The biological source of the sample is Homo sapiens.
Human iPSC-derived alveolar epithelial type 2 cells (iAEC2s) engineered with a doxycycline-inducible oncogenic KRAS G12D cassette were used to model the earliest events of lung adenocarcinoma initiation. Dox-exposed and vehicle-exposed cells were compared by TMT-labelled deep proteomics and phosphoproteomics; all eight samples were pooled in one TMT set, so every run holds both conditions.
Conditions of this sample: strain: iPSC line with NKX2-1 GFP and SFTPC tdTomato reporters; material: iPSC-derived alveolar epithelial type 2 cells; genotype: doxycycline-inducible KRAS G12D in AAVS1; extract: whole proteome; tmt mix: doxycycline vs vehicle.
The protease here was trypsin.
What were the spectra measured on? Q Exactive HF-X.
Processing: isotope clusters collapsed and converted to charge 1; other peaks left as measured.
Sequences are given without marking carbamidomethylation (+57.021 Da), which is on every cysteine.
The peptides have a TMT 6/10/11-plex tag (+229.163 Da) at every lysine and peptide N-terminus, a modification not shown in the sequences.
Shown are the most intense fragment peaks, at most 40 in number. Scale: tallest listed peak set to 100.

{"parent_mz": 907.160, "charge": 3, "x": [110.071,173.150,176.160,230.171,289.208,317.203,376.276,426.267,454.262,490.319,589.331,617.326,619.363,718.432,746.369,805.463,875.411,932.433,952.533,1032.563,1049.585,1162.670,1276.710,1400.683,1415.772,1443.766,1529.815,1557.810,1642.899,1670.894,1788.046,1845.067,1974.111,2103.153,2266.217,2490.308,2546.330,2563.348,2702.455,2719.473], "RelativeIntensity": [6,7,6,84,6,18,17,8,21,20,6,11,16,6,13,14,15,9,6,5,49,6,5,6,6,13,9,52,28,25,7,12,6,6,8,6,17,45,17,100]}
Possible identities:
1. SHYEEGPGKNLPFSVENK (99%)
Molecular formula: C114[13C]12H194N27[15N]3O36
Calculated monoisotopic mass: 2718.4586 Da
Backbone bonds with an ion: 15 of 17
Protein match: Cytochrome c oxidase subunit 7C, mitochondrial (COX7C, P15954)
Residues: 17-34
Taxon: Homo sapiens
Residues the ladder does not order: P7-K9
Peak assignments:
110.071	immonium H
230.171	intact tag
289.208	a1
317.203	b1
376.276	y1
426.267	a2
454.262	b2
490.319	y2
589.331	a3
617.326	b3
619.363	y3
718.432	y4
746.369	b4
805.463	y5
875.411	b5
932.433	b6
952.533	y6
1032.563	y7-NH3
1049.585	y7
1162.670	y8
1276.710	y9
1415.772	a9
1443.766	b9
1529.815	a10
1557.810	b10
1642.899	a11
1670.894	b11
1788.046	y12
1845.067	y13
1974.111	y14
2103.153	y15
2266.217	y16
2719.473	p